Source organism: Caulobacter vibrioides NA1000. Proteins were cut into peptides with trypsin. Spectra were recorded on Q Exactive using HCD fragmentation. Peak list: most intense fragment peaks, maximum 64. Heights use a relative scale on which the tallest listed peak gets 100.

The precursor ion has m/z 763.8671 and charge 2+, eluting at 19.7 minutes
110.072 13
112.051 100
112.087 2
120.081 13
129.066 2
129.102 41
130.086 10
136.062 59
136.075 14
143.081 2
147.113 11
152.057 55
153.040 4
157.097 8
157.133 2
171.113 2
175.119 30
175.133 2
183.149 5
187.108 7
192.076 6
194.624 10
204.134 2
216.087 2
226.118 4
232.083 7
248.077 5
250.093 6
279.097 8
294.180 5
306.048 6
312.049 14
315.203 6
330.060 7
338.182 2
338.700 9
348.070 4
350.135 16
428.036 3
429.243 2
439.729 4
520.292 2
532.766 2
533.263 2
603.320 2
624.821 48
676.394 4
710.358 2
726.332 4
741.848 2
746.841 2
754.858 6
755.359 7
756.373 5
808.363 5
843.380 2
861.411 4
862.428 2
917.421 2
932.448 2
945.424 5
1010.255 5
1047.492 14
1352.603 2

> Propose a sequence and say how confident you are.
YDAIGESDRMTLR (99%)

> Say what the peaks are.
y11²⁺ at 624.821, y1 at 175.119, b3 at 350.135, Y immonium at 136.075, y9-NH3 at 1047.492, b2 at 279.097, parent-NH3²⁺ at 755.359, parent-H2O²⁺ at 754.858, y5 at 676.394, y7²⁺ at 439.729, b12 at 1352.603, R-NH3 immonium at 112.087, y9²⁺ at 532.766, y9²⁺ M+1 at 533.263, y4 at 520.292

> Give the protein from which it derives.
Methyltransferase (CCNA_02340, A0A0H3CA74), residues 263 to 275.

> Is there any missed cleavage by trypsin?
Missed cleavages: 1; C-terminal to R9.